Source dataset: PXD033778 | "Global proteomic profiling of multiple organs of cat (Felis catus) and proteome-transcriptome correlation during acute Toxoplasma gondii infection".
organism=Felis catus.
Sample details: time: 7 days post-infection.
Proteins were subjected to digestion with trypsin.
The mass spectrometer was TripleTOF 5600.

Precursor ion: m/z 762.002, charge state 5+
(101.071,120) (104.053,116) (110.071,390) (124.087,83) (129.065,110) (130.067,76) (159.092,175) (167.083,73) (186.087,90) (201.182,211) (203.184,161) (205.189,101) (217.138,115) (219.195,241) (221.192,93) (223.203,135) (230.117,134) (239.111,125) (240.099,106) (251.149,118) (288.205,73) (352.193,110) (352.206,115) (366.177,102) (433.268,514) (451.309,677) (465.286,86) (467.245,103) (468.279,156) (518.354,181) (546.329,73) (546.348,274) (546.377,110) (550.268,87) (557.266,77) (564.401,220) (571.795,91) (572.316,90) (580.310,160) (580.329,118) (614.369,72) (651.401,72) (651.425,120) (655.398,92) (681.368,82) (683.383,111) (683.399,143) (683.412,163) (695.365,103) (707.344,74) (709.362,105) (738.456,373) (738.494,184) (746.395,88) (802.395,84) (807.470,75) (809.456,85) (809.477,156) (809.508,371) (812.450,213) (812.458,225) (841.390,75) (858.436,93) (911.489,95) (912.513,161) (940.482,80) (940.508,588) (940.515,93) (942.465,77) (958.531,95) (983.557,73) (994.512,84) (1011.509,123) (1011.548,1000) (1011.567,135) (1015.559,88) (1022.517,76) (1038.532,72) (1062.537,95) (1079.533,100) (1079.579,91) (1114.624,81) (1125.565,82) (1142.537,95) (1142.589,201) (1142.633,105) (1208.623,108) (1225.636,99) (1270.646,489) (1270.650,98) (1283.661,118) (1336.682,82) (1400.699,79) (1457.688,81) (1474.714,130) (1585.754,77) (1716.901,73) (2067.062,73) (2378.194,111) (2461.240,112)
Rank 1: (+304.21)-QLHEQAMQFGQLLTHLDTTQQMIASSLK(+304.21) (prob. 99%)
Formula: C152[13C]14H273N45[15N]2O50S2
Intensity explained: 40%
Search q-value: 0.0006
Protein match: Dynactin subunit 2 (DCTN2, A0ABI7YXV2)
Protein positions: 342-369
Species: Felis catus
Order taken from the database: Q11-L12, L13-H15, L16-I23, L27-K28
Fragment ions:
* 1011.55 = b6+
* 433.27 = b1+
* 110.07 = immonium H
* 738.46 = y4+
* 809.51 = y5+
* 546.35 = b2+
* 812.46 = b4+
* 564.40 = y2+
* 1142.59 = b7+
* 518.35 = a2+
* 683.41 = b3+
* 912.51 = a5+
* 1474.71 = b10+
* 101.07 = immonium Q
* 651.43 = y3+
* 104.05 = immonium M
* 2378.19 = b18-H2O+
* 352.19 = internal LTH
* 709.36 = b9++
* 366.18 = internal HLD
* 1270.65 = b8+
* 940.52 = b5+
* 858.44 = b12++
* 571.80 = b7++
* 994.51 = b6-NH3+
* 1125.57 = b7-NH3+
* 1457.69 = b10-NH3+
* 1400.70 = b9-NH3+
* 1585.75 = b11-NH3+
* 2067.06 = b15+
* 983.56 = a6+